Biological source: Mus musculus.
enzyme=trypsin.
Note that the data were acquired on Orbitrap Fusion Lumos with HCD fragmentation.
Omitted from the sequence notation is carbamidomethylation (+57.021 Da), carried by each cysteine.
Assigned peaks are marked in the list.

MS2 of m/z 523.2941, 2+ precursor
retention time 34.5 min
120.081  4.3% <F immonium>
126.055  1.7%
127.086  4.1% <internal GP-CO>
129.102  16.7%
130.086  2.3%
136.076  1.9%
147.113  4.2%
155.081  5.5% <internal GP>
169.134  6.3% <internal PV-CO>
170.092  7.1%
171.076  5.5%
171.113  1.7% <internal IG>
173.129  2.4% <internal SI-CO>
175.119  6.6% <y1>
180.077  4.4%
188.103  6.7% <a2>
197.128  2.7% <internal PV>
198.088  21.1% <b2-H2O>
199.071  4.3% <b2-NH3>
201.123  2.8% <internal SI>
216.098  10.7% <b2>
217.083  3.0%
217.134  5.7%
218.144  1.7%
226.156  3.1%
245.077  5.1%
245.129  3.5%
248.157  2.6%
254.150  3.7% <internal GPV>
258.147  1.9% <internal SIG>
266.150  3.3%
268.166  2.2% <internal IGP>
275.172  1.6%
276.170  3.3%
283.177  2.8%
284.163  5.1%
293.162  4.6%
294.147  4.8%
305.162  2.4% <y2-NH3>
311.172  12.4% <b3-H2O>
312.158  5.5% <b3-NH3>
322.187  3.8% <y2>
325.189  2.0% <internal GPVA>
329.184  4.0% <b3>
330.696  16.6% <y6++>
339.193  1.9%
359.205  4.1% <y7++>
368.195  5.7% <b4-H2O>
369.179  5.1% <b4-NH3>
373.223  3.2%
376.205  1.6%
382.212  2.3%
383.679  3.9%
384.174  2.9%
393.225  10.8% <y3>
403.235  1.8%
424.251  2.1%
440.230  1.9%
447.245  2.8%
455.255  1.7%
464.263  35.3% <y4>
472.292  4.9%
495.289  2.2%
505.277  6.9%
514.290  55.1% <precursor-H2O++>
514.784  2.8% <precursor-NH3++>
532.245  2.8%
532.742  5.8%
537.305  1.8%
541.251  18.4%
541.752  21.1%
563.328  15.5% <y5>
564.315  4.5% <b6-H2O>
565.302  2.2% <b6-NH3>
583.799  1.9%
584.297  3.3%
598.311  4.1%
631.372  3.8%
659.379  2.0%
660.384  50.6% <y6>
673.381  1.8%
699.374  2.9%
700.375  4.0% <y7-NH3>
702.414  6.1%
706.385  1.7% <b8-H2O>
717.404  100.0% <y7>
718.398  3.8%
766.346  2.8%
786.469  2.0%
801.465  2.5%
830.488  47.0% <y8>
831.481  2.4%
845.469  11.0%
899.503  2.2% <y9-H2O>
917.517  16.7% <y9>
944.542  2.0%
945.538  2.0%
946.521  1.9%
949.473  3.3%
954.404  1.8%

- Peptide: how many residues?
  10 residues.

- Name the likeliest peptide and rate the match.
  QSIGPVAAFR
Estimated probability: 0.99